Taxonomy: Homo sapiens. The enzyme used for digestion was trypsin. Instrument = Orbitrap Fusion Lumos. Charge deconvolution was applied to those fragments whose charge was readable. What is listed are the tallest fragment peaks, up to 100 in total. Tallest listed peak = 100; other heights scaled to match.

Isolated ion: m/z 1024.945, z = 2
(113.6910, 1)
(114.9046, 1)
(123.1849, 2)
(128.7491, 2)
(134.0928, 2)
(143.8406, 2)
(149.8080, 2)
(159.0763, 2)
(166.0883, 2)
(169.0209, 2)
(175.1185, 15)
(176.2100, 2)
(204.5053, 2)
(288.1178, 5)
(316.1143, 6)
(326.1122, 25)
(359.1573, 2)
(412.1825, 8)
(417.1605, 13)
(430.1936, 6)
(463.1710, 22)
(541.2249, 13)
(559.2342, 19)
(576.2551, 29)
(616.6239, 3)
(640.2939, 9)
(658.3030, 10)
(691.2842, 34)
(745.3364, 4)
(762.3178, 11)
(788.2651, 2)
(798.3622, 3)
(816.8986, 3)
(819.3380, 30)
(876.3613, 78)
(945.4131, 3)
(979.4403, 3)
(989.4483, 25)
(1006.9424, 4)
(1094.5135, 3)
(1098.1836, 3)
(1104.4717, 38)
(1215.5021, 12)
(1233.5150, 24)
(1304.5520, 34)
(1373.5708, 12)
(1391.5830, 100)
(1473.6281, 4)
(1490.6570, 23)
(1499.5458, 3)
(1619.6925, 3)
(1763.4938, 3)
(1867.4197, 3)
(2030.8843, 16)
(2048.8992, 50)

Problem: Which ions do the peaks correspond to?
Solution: y1 +R = 175.12, y2 +C(+47.98) = 326.11, y3 +H = 463.17, y4 +L = 576.26, y5 +D = 691.28, y6 +A = 762.32, y7 +G = 819.34, y8 +G = 876.36, y9 +L = 989.45, y10 +D = 1104.47, y11 +E = 1233.52, y12 +A = 1304.55, y13 +S = 1391.58, y14 +V = 1490.66, y15 +E = 1619.69, b5 = 430.19, b6 +E = 559.23, b7 +V = 658.30, b8 +S = 745.34, b10 +AE = 945.41, b16 = 1473.63, y11-18 = 1215.50, y13-18 = 1373.57, b5-18 = 412.18, b6-18 = 541.22, b7-18 = 640.29, b9-18 = 798.36, int(TG) = 159.08, int(TGE) = 288.12, int(GEE) = 316.11, int(ATGE) = 359.16, int(TGEE) = 417.16

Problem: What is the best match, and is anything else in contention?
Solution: {"AATGEEVSAEDLGGADLHC(+47.98)R": "very likely"}